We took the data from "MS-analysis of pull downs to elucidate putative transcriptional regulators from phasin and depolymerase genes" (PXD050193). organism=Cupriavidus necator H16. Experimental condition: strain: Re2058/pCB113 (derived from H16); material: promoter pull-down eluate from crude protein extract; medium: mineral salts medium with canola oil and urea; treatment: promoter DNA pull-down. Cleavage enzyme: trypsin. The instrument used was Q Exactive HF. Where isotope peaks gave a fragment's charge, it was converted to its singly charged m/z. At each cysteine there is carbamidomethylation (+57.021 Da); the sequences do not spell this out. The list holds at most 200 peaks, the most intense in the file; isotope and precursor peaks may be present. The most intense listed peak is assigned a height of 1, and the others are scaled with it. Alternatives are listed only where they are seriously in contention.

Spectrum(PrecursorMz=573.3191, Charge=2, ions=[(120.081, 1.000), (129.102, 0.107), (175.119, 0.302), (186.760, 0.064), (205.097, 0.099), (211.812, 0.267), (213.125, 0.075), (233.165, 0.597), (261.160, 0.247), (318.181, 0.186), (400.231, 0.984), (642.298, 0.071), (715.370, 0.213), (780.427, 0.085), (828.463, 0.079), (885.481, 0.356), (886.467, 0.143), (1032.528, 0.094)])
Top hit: IFGLSIDPQR
Match confidence: confident, 99%
Close rivals: none found
Mods: none; Theoretical neutral mass: 1144.6241 Da; Share of listed intensity explained: 82%; Backbone bonds with an ion: 5 of 9; From protein: Putative phosphoenolpyruvate synthase regulatory protein (H16_A2039, Q0KA32); Protein's organism: Cupriavidus necator; Residues the ladder does not order: I1-F2, S5-D7, P8-Q9
Assigned peaks:
mz,ion
175.119,y1
400.231,y3
715.370,y6
828.463,y7
885.481,y8
261.160,b2
318.181,b3
233.165,a2
205.097,int. FG
120.081,imm. F